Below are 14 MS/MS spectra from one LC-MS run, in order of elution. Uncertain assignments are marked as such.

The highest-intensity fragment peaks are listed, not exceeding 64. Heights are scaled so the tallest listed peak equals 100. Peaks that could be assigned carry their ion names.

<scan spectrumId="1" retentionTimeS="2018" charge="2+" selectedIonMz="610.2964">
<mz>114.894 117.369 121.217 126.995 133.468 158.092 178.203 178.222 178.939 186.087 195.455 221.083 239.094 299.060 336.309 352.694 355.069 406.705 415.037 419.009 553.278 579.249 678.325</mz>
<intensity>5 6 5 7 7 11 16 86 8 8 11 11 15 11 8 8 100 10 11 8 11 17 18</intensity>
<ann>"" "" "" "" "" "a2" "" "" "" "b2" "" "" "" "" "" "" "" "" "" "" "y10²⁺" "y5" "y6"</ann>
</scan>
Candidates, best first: {"NAGGK(gg)VTMDGR": 0.90}
Modifications: a diglycine remnant of ubiquitin on K5; Formula: C47H82N18O18S; Bond coverage: 4 of 10; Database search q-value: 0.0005; Measured neutral mass: 1218.578 Da; Stretches of unproven order: G3-K5, T7-R11

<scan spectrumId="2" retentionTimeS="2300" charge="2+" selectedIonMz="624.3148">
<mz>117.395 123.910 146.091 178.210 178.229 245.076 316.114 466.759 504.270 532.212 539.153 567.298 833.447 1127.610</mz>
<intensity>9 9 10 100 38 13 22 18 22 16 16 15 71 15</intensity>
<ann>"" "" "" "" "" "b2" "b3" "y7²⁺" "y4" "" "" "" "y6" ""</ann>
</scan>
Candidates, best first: {"EDAVSK(gg)EVTR": 0.90}
Modifications: a diglycine remnant of ubiquitin on K6; Formula: C50H86N16O21; Bond coverage: 4 of 9; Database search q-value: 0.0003; Measured neutral mass: 1246.615 Da; Stretches of unproven order: E1-D2, S5-K6, E7-R10

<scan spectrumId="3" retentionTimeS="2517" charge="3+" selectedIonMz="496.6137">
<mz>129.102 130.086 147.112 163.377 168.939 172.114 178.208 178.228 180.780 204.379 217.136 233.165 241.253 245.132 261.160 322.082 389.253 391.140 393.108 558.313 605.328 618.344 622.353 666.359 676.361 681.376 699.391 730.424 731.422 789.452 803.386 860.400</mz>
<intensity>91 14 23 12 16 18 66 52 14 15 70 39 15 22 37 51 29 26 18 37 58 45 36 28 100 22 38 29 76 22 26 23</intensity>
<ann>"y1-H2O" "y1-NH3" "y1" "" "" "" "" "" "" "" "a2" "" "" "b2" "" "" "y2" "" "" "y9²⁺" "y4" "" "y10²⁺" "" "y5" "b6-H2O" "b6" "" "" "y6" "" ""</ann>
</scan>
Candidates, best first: {"MIKPQTLASEK(gg)K": 0.99}
Modifications: a diglycine remnant of ubiquitin on K11; Formula: C64H114N18O20S; Bond coverage: 7 of 11; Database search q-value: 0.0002; Measured neutral mass: 1486.819 Da; Stretches of unproven order: M1-I2, P4-T6, S9-E10

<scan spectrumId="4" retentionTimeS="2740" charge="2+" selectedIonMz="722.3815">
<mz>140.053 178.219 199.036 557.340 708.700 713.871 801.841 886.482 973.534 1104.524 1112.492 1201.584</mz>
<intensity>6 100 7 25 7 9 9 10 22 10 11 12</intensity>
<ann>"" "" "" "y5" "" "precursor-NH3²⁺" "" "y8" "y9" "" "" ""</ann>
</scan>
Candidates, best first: {"NNK(gg)SDTLPLATR": 0.90}
Modifications: a diglycine remnant of ubiquitin on K3; Formula: C59H102N20O22; Bond coverage: 3 of 11; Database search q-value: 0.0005; Measured neutral mass: 1442.748 Da; Stretches of unproven order: N1-K3, D5-L7, P8-R12

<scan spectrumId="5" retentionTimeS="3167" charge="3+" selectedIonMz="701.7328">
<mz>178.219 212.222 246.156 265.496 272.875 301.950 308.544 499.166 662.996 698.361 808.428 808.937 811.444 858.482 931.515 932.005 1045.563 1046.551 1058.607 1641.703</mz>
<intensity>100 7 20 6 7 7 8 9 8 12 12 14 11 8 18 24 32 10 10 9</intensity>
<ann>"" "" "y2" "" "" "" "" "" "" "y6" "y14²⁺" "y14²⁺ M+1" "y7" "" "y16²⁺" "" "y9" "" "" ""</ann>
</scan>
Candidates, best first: {"KIFVGTK(gg)GIPHLVTHDAR": 0.85, "something unlisted": 0.15}
Modifications: a diglycine remnant of ubiquitin on K7; Formula: C95H155N29O25; Bond coverage: 6 of 17; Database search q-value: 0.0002; Measured neutral mass: 2102.177 Da; Stretches of unproven order: K1-I2, F3-V4, G5-I9, P10-H11, V13-D16, A17-R18

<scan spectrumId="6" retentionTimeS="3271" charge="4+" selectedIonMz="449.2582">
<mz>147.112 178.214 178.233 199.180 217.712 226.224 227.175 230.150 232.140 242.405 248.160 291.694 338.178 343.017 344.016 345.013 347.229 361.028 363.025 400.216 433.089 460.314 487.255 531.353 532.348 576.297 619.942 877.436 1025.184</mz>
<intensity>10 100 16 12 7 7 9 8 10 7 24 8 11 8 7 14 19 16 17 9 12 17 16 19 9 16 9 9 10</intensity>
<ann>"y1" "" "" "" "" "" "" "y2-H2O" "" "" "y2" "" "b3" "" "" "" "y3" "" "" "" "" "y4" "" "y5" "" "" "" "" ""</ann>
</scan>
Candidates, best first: {"LSHLK(gg)PSSEGLAIVTK": 0.90}
Modifications: a diglycine remnant of ubiquitin on K5; Formula: C79H136N22O25; Bond coverage: 6 of 15; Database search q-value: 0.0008; Measured neutral mass: 1793.004 Da; Stretches of unproven order: L1-H3, L4-L11

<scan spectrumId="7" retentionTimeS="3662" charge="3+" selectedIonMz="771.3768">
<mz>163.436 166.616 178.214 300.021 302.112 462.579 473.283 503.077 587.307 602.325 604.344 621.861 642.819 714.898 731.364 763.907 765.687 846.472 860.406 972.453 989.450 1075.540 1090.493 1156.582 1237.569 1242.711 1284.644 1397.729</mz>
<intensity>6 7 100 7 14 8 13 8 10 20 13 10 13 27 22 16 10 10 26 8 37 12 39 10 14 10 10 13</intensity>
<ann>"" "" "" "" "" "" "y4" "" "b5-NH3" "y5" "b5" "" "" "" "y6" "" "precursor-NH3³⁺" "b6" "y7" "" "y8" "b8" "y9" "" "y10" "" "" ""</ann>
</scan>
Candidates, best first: {"KTFNIK(gg)NDFTEEEEAQVR": 0.99}
Modifications: a diglycine remnant of ubiquitin on K6; Formula: C99H154N28O36; Bond coverage: 9 of 17; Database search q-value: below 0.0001; Measured neutral mass: 2311.109 Da; Stretches of unproven order: K1-I5, N7-D8, A15-R18

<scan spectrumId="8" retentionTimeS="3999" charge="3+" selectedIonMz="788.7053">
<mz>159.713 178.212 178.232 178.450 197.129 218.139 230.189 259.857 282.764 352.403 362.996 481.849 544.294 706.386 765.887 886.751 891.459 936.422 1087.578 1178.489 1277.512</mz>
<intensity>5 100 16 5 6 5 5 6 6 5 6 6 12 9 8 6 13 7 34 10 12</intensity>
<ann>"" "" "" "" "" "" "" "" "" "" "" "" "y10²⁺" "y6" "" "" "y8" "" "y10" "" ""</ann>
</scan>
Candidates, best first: {"LDSK(gg)ESC(cam)EDVPVANPVSEFK": 0.60, "something unlisted": 0.40}
Measured neutral mass: 2363.094 Da

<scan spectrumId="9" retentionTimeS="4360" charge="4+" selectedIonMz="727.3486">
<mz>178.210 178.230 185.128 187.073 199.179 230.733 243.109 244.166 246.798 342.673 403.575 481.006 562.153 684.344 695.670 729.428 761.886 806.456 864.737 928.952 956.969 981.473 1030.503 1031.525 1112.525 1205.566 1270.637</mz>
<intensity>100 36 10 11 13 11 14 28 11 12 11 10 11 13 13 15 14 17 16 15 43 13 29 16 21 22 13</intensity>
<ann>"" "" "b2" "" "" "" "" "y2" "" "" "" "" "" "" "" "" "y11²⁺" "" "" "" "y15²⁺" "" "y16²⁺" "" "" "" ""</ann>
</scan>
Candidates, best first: {"LANQAADYFGDAFK(gg)QC(cam)QYKDTLPK": 0.55, "LANQAADYFGDAFKQC(cam)QYK(gg)DTLPK": 0.30}
Measured neutral mass: 2905.365 Da

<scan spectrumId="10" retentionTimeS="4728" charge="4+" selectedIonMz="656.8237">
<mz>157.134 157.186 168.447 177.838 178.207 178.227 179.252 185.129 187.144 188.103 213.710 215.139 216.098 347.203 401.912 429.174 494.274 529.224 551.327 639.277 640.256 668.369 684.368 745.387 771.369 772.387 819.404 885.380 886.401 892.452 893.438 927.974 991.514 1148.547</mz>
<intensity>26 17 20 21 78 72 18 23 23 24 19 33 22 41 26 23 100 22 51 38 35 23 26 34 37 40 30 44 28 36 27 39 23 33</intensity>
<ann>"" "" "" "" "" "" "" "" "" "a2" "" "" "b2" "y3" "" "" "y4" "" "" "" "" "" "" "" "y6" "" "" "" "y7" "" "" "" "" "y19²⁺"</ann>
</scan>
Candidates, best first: {"NTLDGYGIHPK(gg)SIDLDNYFTAR": 0.90}
Modifications: a diglycine remnant of ubiquitin on K11; Formula: C116H174N32O38; Bond coverage: 6 of 21; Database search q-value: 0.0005; Measured neutral mass: 2623.266 Da; Stretches of unproven order: N1-T2, D4-L15, N17-Y18, T20-R22

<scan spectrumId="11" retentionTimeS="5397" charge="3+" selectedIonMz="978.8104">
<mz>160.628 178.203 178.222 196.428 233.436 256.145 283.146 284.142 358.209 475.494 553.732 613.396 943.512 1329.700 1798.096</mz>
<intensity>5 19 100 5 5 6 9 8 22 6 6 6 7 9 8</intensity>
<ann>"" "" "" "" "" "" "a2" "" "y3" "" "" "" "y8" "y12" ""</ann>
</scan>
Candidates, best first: {"FYPWTIDNK(gg)YYSADINLC(cam)VVPNK": 0.60, "something unlisted": 0.40}
Measured neutral mass: 2933.409 Da

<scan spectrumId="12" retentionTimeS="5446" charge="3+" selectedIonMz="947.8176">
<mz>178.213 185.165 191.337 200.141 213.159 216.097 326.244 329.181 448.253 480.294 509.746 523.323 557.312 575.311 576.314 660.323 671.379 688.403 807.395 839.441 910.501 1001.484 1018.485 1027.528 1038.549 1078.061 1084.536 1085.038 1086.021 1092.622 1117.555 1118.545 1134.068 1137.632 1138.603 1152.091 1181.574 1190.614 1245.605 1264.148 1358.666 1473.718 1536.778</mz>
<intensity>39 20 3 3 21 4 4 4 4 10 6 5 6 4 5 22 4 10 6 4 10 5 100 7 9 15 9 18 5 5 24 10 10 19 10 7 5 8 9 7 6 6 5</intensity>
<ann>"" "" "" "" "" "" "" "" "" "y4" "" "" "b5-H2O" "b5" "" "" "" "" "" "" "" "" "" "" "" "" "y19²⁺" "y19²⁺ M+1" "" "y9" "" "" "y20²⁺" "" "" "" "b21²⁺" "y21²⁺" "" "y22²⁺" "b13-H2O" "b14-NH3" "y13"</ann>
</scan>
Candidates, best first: {"VSQFLVDGVC(cam)TVANC(cam)VGK(gg)ELAPHVK": 0.90}
Modifications: carbamidomethylation on C10, carbamidomethylation on C15 and a diglycine remnant of ubiquitin on K18; Formula: C123H201N35O38S2; Bond coverage: 7 of 24; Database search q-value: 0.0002; Measured neutral mass: 2840.431 Da; Stretches of unproven order: V1-Q3, D7-V12, A13-V16, G17-A21, P22-K25

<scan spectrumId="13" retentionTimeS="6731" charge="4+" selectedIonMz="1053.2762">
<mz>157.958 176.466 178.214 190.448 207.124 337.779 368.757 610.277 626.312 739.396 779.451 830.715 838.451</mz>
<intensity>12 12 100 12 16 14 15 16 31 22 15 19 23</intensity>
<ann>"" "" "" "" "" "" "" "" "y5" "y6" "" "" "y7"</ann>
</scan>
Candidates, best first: {"AMEVDERPTEQYSDIGGLDK(gg)QIQELVEAIVLPMNHK": 0.60, "something unlisted": 0.40}
Measured neutral mass: 4209.076 Da

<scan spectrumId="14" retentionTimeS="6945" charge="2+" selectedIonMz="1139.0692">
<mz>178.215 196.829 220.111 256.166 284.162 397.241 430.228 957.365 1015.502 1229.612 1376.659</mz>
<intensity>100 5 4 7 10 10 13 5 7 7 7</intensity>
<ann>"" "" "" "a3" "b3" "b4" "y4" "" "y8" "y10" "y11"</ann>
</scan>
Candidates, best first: {"(ac)-AGILFEDIFDVK(gg)DIDPEGK": 0.90}
Modifications: acetylation on the N-terminus and a diglycine remnant of ubiquitin on K12; Formula: C103H157N23O35; Bond coverage: 6 of 18; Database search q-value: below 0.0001; Measured neutral mass: 2276.124 Da; Stretches of unproven order: A1-I3, F5-I8, D10-V11, K12-D15, P16-K19

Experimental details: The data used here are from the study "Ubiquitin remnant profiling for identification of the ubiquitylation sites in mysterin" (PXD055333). Sample origin: Homo sapiens. Sample conditions: strain: HEK293T; material: cells; genotype: mysterin wild type overexpression; extract: K-ε-GG ubiquitin remnant peptide enrichment. The proteins underwent trypsin digestion. Fragmentation was carried out by HCD, with Orbitrap Fusion Lumos as the instrument.